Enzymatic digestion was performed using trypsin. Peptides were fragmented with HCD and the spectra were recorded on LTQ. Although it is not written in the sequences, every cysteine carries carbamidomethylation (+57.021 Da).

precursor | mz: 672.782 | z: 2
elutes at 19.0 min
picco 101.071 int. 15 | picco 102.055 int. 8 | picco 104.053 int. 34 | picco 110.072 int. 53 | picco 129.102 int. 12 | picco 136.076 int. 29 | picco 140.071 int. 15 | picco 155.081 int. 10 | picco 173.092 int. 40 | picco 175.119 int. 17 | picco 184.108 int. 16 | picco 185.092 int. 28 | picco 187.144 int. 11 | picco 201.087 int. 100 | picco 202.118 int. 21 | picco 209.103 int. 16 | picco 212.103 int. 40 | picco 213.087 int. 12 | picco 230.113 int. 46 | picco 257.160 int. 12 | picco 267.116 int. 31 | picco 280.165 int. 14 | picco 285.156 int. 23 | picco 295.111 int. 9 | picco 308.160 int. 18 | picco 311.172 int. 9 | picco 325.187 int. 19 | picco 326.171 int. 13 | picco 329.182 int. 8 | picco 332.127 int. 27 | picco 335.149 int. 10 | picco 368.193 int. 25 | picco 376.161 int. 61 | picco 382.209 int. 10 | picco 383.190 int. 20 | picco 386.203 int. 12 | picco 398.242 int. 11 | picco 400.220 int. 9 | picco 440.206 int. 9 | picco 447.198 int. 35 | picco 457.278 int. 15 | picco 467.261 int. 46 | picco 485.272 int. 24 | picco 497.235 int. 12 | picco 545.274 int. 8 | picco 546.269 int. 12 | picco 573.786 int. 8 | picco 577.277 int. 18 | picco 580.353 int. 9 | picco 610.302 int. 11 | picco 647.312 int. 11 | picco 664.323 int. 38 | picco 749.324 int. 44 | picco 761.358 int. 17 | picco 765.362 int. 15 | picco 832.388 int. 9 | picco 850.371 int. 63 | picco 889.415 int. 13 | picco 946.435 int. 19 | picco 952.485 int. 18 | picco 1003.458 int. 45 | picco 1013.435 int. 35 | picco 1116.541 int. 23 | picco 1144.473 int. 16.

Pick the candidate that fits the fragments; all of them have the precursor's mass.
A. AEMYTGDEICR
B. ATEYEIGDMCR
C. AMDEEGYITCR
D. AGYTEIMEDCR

Choice A, AEMYTGDEICR. How many b and y ions match? 9 for A, 4 for B, 2 for C and 2 for D.

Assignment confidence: 0.99
Fragment ions: 102.055 [Imm-E] | 104.053 [Imm-M] | 136.076 [Imm-Y] | 173.092 [a2] | 175.119 [y1] | 201.087 [b2] | 332.127 [b3] | 335.149 [y2] | 577.277 [y4] | 749.324 [y6] | 850.371 [y7] | 1013.435 [y8] | 1144.473 [y9]